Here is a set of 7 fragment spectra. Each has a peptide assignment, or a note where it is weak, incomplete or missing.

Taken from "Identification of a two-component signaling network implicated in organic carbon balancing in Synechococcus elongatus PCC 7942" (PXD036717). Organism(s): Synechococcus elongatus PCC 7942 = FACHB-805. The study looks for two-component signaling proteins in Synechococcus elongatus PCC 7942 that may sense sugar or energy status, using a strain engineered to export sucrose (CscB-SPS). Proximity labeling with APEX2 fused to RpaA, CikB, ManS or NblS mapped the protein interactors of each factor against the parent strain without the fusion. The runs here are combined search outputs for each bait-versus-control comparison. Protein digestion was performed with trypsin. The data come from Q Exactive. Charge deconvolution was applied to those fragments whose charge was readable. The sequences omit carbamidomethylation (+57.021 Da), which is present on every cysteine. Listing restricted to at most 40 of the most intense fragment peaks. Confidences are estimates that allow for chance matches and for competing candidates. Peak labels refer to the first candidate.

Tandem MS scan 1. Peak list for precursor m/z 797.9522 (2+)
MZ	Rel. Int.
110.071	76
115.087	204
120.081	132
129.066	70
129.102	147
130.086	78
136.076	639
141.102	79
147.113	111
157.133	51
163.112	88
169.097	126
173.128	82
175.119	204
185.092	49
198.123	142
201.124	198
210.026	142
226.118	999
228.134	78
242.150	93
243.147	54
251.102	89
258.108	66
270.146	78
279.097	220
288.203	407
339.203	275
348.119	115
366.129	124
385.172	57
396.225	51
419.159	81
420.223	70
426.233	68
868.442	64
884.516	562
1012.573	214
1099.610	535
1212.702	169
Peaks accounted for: y1 at 175.12, y2 at 288.20, y8 at 884.52, y10 at 1012.57, y11 at 1099.61, y12 at 1212.70, a2 at 129.10, internal-GAP at 226.12, internal-PQL at 339.20, internal-PQLS at 426.23
Call: GVPQLSGAPVLATDLR selected as M+1
Confidence in the match: good, 90%

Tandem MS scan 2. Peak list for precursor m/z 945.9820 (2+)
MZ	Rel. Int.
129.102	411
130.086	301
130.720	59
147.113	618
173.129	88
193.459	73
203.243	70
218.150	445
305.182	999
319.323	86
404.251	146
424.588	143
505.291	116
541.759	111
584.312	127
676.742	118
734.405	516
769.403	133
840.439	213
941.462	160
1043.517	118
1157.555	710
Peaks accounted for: y1 at 147.11, y2 at 218.15, y3 at 305.18, y4 at 404.25, y8 at 734.41, b5 at 584.31, b7 at 769.40, b8 at 840.44, b11 at 1157.56, y1-H2O at 129.10, y1-NH3 at 130.09
Call: RGQIEGQATTN(+0.98)GTATVSAK
Confidence in the match: good, 90%

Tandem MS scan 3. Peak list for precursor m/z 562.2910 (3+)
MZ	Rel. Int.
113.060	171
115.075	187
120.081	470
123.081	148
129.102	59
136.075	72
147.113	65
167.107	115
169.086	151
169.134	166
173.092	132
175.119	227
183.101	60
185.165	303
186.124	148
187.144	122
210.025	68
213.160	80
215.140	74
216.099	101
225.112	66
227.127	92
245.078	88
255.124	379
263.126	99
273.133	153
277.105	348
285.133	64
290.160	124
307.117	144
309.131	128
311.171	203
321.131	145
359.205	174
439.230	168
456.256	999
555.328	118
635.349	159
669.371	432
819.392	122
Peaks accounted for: y1 at 175.12, y3 at 359.21, y4 at 456.26, y5 at 555.33, y6 at 669.37, b2 at 215.14, b7 at 819.39, y4-NH3 at 439.23, b3-H2O at 311.17, a2 at 187.14, internal-TN at 216.10, internal-DE at 245.08, immonium F at 120.08
Call: ITNVDEFPVNVPPSR selected as M+1
Confidence in the match: fair, 75%
Alternative assignments: ITN(+0.98)VDEFPVNVPPSR [speculative, 10%]
The extra dalton could be deamidation or an isotope peak.

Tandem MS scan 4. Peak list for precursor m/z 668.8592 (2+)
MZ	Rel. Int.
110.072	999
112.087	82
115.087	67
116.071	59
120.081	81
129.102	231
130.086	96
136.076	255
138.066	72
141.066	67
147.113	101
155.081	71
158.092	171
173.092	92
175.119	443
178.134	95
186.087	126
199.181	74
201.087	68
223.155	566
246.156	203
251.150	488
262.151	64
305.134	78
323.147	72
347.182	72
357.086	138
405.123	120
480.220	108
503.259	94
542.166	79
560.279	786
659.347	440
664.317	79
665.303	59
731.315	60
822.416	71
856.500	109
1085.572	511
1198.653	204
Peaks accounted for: y1 at 175.12, y7 at 856.50, y9 at 1085.57, y10 at 1198.65, b2 at 251.15, b4 at 480.22, y1-NH3 at 158.09, b3-H2O at 347.18, a2 at 223.16, immonium H at 110.07, immonium R-NH3 at 112.09
Call: HLNDLQQQALR selected as M+1
Confidence in the match: fair, 70%

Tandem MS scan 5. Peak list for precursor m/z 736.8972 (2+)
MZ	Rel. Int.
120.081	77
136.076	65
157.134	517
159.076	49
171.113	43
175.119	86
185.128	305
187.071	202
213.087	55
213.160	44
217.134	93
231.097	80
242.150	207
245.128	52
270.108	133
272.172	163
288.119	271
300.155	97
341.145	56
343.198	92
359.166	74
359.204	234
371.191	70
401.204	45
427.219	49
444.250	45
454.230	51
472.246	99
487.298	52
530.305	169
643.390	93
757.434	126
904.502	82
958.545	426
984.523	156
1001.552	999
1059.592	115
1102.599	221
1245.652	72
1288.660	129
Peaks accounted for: y1 at 175.12, y2 at 272.17, y3 at 359.20, y4 at 530.31, y5 at 643.39, y6 at 757.43, y7 at 904.50, y8 at 1001.55, y9 at 1102.60, y11 at 1288.66, b2 at 185.13, b3 at 242.15, b4 at 371.19, y8-NH3 at 984.52, b5-H2O at 454.23, a2 at 157.13, a4 at 343.20, internal-GE-CO at 159.08, internal-LG at 171.11, internal-GE at 187.07, internal-ET-H2O at 213.09, internal-PF-CO at 217.13, internal-ET at 231.10, internal-PF at 245.13, internal-GET-H2O at 270.11, internal-GET at 288.12, internal-LGE at 300.16, internal-LGET at 401.20, immonium F at 120.08
Call: ALGETPFNIK(+43.01)SPR
Confidence in the match: good, 90%

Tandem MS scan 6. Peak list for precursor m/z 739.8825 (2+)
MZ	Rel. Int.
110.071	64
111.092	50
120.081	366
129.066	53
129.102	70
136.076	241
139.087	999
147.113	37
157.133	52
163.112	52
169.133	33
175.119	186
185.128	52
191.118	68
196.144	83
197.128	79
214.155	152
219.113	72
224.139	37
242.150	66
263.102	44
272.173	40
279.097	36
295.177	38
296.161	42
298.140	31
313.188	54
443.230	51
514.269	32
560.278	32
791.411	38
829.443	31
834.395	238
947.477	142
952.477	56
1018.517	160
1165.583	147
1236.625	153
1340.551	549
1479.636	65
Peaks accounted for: y1 at 175.12, y8 at 834.40, y9 at 947.48, y10 at 1018.52, y11 at 1165.58, y12 at 1236.63, b2 at 242.15, b3 at 313.19, b2-H2O at 224.14, b3-H2O at 295.18, b3-NH3 at 296.16, b4-NH3 at 443.23, b5-NH3 at 514.27, a2 at 214.16, immonium F at 120.08
Call: QIAFALGSSEEAVR selected as M+1
Confidence in the match: good, 90%

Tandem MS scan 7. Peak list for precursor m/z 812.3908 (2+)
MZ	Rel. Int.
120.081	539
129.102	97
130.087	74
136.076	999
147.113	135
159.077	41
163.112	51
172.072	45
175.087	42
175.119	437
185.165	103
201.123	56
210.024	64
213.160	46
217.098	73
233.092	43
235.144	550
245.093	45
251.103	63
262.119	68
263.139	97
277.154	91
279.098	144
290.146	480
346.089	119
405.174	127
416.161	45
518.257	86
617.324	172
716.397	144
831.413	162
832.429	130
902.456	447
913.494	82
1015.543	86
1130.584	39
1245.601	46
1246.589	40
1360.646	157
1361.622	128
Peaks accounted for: y1 at 175.12, y2 at 290.15, y3 at 405.17, y4 at 518.26, y5 at 617.32, y6 at 716.40, y7 at 831.41, y8 at 902.46, y9 at 1015.54, y10 at 1130.58, y11 at 1245.60, y12 at 1360.65, b2 at 263.14, a2 at 235.14, internal-VI-CO at 185.17, internal-VI at 213.16, internal-YD-CO at 251.10, internal-YD at 279.10, internal-DDD at 346.09, immonium Y at 136.08
Call: VYDDDLADVVIDDR selected as M+1
Confidence in the match: good, 90%